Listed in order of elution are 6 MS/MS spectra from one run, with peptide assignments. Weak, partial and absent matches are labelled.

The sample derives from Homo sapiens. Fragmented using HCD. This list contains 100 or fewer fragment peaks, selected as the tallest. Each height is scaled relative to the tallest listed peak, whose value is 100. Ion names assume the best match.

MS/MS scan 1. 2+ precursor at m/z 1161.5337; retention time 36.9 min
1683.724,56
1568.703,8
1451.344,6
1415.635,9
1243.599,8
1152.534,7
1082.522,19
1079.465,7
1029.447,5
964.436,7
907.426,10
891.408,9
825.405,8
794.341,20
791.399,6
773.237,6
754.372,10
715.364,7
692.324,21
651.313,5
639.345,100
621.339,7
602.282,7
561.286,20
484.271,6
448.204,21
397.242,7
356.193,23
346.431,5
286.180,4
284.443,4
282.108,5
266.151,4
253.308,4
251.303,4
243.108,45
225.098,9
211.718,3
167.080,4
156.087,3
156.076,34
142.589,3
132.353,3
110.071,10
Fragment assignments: 110.071: immonium H; 156.076: y1; 225.098: y2-H2O; 243.108: y2; 356.193: y3; 397.242: int. PSVI; 621.339: y6-H2O; 639.345: y6; 754.372: y7; 794.341: b7; 825.405: y8; 907.426: b8; 1079.465: b10; 1152.534: precursor-H2O^2; 1243.599: y12; 1415.635: y14; 1568.703: b15; 1683.724: b16
Top hit: IAQNDHDLGDMSTVADPSVISH
How sure: 90%
Calculated mass: 2321.0594 Da
Protein's organism: Homo sapiens
Order not shown by the fragments: I1-D7, G9-D10, M11-V14, P17-V19

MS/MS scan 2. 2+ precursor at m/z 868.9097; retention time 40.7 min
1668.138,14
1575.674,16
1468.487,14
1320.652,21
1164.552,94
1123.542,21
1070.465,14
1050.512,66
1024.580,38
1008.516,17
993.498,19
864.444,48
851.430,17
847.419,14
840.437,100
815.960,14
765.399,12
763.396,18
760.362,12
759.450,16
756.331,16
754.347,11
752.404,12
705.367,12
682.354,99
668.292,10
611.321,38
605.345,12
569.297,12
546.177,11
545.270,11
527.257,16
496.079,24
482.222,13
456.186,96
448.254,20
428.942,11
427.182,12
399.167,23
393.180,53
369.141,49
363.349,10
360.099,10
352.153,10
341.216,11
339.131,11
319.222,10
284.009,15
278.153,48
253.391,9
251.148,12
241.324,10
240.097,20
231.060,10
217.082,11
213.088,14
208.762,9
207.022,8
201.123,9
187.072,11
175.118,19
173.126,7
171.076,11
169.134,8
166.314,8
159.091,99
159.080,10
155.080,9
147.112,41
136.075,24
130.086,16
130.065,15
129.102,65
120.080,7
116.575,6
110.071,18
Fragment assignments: 129.102: y1-H2O; 130.086: y1-NH3; 147.112: y1; 159.091: immonium W; 213.088: b2-H2O; 278.153: y2; 393.180: y3; 399.167: b3-H2O; 456.186: b4-H2O; 763.396: y7; 847.419: y8-NH3; 864.444: y8; 993.498: y9; 1050.512: y10; 1164.552: y11; 1320.652: y13
Top hit: ETWGVNGETGTLVDMK
How sure: 99%
Calculated mass: 1735.8087 Da
Protein's organism: Homo sapiens
Order not shown by the fragments: E1-W3, G4-V5, G10-V13

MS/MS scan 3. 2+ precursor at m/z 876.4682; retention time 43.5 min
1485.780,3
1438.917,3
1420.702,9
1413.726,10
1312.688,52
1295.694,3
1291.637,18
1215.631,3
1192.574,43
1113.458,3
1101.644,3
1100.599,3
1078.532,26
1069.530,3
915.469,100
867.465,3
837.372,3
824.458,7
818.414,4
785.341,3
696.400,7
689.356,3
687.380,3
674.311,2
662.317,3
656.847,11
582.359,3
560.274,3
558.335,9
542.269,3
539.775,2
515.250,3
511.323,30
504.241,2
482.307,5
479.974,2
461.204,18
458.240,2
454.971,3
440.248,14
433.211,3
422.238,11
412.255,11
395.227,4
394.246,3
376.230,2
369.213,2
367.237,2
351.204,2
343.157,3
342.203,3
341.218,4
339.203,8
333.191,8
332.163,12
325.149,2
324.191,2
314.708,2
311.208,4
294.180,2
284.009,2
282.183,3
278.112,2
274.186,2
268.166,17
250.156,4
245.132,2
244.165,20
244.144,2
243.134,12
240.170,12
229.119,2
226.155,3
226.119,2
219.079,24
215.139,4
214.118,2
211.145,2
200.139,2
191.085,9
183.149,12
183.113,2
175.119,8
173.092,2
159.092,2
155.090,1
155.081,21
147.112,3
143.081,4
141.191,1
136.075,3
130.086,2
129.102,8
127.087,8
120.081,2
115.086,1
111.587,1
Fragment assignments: 127.087: a2; 129.102: y1-H2O; 130.086: y1-NH3; 136.075: immonium Y; 147.112: y1; 155.081: b2; 226.119: int. APG; 226.155: y2-H2O; 240.170: a3; 244.165: y2; 250.156: b3-H2O; 268.166: b3; 282.183: int. PIA; 311.208: a4; 339.203: b4; 412.255: a5; 422.238: b5-H2O; 440.248: b5; 511.323: y5; 582.359: y6; 656.847: y12^2; 696.400: y7; 824.458: y8; 867.465: precursor-H2O^2; 1100.599: y10; 1215.631: y11; 1312.688: y12; 1413.726: y13
Top hit: GPIATPDYIQNAPGLPK
How sure: 99%
Calculated mass: 1750.9254 Da
Protein's organism: Homo sapiens
Order not shown by the fragments: G1-P2, Y8-I9, P13-L15

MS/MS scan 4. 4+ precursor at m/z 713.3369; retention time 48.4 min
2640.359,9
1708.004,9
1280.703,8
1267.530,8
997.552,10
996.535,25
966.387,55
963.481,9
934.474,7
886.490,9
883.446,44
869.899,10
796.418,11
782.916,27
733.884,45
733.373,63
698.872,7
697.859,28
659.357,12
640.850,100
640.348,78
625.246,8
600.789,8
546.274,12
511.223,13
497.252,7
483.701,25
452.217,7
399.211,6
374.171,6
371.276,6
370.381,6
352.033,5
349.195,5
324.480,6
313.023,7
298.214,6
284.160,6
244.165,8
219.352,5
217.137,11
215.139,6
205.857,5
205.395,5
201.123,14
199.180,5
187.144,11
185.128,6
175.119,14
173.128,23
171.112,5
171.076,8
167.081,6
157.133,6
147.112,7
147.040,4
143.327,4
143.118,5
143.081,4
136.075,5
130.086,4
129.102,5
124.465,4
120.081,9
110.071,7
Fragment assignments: 110.071: immonium H; 120.081: immonium F; 143.118: int. LG-CO; 171.112: int. LG; 173.128: int. TV-CO; 175.119: y1; 201.123: int. TV; 284.160: int. PSV; 399.211: y3; 483.701: b9^2; 546.274: y4; 640.348: y11^2; 640.850: y11^2 isotope; 659.357: y5; 697.859: y12^2; 733.373: y13^2; 782.916: y14^2; 796.418: y6; 883.446: y7; 966.387: b9; 996.535: y8
Top hit: AQNDHDLGDMSTVADPSVISHLFSHR isolated at M+1
How sure: 90%
Calculated mass: 2848.3199 Da
Protein's organism: Homo sapiens
Order not shown by the fragments: A1-D9, M10-T12, P16-V18, S24-H25

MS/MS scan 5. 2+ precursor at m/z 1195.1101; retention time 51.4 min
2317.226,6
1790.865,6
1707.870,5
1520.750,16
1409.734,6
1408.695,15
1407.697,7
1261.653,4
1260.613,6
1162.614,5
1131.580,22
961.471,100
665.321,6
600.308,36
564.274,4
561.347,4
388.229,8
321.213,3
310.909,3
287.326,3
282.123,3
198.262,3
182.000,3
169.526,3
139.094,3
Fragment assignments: 388.229: y3; 564.274: b7-NH3; 600.308: y5; 665.321: b8-NH3; 961.471: y8; 1131.580: y10; 1260.613: y11; 1407.697: y12; 1408.695: y12 isotope; 1409.734: b15-H2O; 1520.750: y13; 1790.865: y16-NH3
Top hit: GPLANGATSVLFEGIPTYPDVNR isolated at M+1
How sure: 80%
Lower-ranked matches: GPLAN[Deamidated]GATSVLFEGIPTYPDVNR [10%]
A deamidated peptide is hard to tell from a heavier isotope of the unmodified one.
Protein's organism: Homo sapiens

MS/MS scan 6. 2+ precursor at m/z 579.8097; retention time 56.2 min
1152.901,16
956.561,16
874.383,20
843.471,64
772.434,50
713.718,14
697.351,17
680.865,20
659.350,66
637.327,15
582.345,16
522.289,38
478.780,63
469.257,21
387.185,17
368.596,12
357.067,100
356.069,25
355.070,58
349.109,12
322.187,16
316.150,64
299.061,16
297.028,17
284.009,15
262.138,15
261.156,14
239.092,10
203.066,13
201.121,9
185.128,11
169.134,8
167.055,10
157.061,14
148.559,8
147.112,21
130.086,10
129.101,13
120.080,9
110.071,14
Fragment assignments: 110.071: immonium H; 120.080: immonium F; 129.101: y1-H2O; 130.086: y1-NH3; 147.112: y1; 185.128: int. LA; 203.066: b2; 262.138: y2; 316.150: b3; 322.187: int. ALH; 387.185: b4; 469.257: int. ALHF; 478.780: y8^2; 522.289: y4; 637.327: b6; 659.350: y5; 772.434: y6; 843.471: y7; 956.561: y8
Top hit: SDLALHFLN[Deamidated]K
How sure: 99%
Calculated mass: 1157.6081 Da
Protein's organism: Homo sapiens
Order not shown by the fragments: S1-D2, F7-L8